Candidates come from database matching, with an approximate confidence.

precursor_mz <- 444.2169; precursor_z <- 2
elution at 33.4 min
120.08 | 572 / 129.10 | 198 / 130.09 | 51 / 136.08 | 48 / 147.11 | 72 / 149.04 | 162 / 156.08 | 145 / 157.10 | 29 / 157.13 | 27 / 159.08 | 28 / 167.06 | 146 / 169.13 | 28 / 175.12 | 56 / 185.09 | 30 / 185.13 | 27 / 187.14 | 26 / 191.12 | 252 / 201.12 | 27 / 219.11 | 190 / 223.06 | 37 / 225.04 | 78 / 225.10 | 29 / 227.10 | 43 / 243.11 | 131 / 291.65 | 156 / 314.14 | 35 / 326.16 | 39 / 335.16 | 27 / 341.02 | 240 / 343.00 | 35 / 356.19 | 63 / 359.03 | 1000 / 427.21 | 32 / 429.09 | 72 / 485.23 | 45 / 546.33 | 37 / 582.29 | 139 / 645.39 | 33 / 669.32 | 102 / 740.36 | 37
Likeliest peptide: FASPELSH
Estimated confidence: 99%
PTMs: none; Elemental formula: C40H58N10O13; Monoisotopic mass: 886.4185 Da; Mass error: +0.9 ppm; Intensity explained: 47%; Bonds covered: 7 of 7; Measured neutral mass: 886.419 Da
Interpreted peaks:
120.08 → immonium F
191.12 → a2+
219.11 → b2+
291.65 → y5++
156.08 → y1+
582.29 → y5+
243.11 → y2+
669.32 → y6+
356.19 → y3+
485.23 → y4+
227.10 → internal PE
326.16 → y6-H2O++
740.36 → y7+
314.14 → internal SPE
185.09 → internal SP
225.10 → y2-H2O+
157.10 → internal SP-CO
159.08 → internal AS
335.16 → y6++
201.12 → internal LS

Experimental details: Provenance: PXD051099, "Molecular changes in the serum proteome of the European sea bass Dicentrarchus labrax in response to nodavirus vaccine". The analysed material came from Dicentrarchus labrax. Sample conditions: material: blood serum. Protease used: trypsin. Spectrometer: Orbitrap Exploris 480.